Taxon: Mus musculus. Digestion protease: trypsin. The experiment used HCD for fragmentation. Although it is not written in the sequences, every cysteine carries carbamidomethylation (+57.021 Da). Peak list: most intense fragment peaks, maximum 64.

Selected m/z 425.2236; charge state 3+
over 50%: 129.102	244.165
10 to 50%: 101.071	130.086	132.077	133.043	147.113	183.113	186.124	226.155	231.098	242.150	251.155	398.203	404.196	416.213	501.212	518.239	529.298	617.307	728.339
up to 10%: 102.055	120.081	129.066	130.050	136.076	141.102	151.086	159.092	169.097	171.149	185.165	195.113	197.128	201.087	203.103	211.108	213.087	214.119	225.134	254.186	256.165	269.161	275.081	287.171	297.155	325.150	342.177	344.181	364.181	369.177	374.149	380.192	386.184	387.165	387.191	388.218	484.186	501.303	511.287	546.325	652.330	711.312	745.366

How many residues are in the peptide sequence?
It contains 11 residues.

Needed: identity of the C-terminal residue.
Lysine (K).

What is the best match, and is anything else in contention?
GKTEIQVNCPK
Confidence: high, 99%

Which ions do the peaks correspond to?
244.165 y2, 129.102 y1-H2O, 518.239 y4, 617.307 y5, 416.213 b4, 186.124 b2, 728.339 y6-NH3, 101.071 imm(Q), 404.196 y3, 147.113 y1, 231.098 int. TE, 398.203 b4-H2O, 226.155 y2-H2O, 133.043 imm(C(cam)), 501.212 y4-NH3, 130.086 y1-NH3, 242.150 int. IQ, 529.298 b5, 511.287 b5-H2O, 214.119 int. VN, 269.161 b3-H2O, 501.303 a5, 275.081 int. NC, 374.149 int. VNC, 203.103 int. TE-CO, 287.171 b3, 342.177 int. QVN, 344.181 int. TEI, 169.097 b2-NH3, 745.366 y6, 386.184 y3-H2O, 387.165 y3-NH3, 213.087 int. TE-H2O, 102.055 imm(E), 388.218 a4

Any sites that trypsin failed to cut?
Missed after K2; count 1.

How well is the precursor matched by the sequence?
Calculation gives m/z 425.2238, hence an error of -0.5 ppm.

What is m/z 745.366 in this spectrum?
The signal at m/z 745.366 corresponds to y6, namely the last 6 residues (QVNCPK), charge 1+.

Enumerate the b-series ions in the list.
b2, b3, b4 and b5.